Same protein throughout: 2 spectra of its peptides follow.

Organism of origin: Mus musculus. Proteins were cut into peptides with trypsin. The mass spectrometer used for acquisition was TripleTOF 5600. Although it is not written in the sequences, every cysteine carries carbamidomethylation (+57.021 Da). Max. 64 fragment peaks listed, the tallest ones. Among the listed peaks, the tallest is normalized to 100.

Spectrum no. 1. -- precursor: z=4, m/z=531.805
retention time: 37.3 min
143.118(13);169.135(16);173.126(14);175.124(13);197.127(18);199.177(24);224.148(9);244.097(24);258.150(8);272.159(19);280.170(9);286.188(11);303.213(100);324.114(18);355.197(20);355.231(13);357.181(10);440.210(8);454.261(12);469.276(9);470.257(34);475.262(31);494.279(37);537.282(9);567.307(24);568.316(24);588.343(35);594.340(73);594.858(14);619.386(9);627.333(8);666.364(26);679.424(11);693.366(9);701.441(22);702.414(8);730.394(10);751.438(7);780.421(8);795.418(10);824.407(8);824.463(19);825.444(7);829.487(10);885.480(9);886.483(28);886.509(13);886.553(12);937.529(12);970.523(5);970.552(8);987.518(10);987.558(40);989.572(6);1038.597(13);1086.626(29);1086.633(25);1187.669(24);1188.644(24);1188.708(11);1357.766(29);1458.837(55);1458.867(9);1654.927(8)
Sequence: LIQDPVTGITVTGQIIGDKR (99%)
Peak labels: 197.127 internal PV | 199.177 a2 | 272.159 internal TGI | 286.188 y2-NH3 | 303.213 y2 | 355.197 internal PVTG | 355.231 b3 | 440.210 internal QDPV | 470.257 b4 | 475.262 y4 | 494.279 y9++ | 567.307 b5 | 588.343 y5 | 594.340 y11++ | 701.441 y6 | 824.463 b8 | 829.487 y7 | 885.480 y17++ | 886.509 y8 | 937.529 b9 | 970.523 y9-NH3 | 987.558 y9 | 1038.597 b10 | 1086.626 y10 | 1187.669 y11 | 1357.766 y13 | 1458.837 y14 | 1654.927 y16

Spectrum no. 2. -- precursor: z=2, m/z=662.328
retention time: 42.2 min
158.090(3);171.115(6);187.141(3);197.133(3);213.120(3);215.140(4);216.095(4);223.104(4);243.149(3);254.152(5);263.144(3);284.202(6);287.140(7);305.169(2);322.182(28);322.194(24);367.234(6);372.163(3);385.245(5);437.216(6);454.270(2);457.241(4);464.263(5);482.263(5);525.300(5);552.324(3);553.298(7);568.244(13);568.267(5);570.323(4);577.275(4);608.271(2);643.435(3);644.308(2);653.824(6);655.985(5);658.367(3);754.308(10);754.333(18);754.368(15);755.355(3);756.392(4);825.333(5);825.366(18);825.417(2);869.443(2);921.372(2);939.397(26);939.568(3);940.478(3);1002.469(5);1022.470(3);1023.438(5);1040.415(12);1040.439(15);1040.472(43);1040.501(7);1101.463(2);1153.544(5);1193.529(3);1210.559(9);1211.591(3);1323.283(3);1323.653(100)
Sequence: LGITNAWMDFR (99%)
Peak labels: 158.090 y1-NH3 | 171.115 b2 | 215.140 internal IT | 284.202 b3 | 322.182 y2 | 367.234 b4-H2O | 372.163 internal NAW | 385.245 b4 | 437.216 y3 | 482.263 b5-NH3 | 552.324 b6-H2O | 553.298 b6-NH3 | 568.244 y4 | 568.267 y9-H2O++ | 570.323 b6 | 577.275 y9++ | 653.824 precursor-NH3++ | 754.333 y5 | 756.392 b7 | 825.366 y6 | 869.443 b8-H2O | 939.397 y7 | 1002.469 b9 | 1022.470 y8-H2O | 1023.438 y8-NH3 | 1040.472 y8 | 1153.544 y9 | 1193.529 y10-NH3 | 1210.559 y10 | 1323.653 precursor

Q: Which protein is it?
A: Inter-alpha-trypsin inhibitor heavy chain H3 (Itih3, Q61704).

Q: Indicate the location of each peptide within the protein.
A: LIQDPVTGITVTGQIIGDKR (677-696), LGITNAWMDFR (711-721).

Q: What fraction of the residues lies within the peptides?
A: Residues covered: 31; residues in the protein: 889; coverage: 3%.